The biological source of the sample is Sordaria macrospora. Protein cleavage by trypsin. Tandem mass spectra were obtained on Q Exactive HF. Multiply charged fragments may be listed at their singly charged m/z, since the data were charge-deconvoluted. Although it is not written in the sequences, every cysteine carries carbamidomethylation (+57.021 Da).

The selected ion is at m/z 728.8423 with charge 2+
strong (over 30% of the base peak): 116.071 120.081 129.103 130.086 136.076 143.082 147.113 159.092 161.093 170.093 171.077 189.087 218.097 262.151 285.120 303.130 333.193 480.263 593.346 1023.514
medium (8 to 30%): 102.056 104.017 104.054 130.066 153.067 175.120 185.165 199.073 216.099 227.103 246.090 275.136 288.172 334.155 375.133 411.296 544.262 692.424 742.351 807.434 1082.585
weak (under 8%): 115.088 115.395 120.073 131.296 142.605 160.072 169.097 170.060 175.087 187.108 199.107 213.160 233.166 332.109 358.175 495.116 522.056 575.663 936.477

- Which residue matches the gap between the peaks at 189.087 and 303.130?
  The gap amounts to 114.043; the matching residue is asparagine (N) at residue mass 114.043.

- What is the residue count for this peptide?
  12 amino acid residues.

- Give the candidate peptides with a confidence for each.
  STNMSEDVLFWK
ID confidence: 99%

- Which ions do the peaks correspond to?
  imm. E = 102.056 | imm. M = 104.054 | imm. F = 120.081 | y1-H2O = 129.103 | y1-NH3 = 130.086 | y1 = 147.113 | imm. W = 159.092 | a2 = 161.093 | b2-H2O = 171.077 | internal-VL-CO = 185.165 | b2 = 189.087 | internal-VL = 213.160 | internal-TN = 216.099 | internal-NM-CO = 218.097 | internal-NM = 246.090 | a3 = 275.136 | b3-H2O = 285.120 | b3 = 303.130 | internal-SED = 332.109 | y2 = 333.193 | internal-FW = 334.155 | y3 = 480.263 | y4 = 593.346 | y5 = 692.424 | y6 = 807.434 | y7 = 936.477 | y8 = 1023.514

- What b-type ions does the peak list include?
  b2 and b3.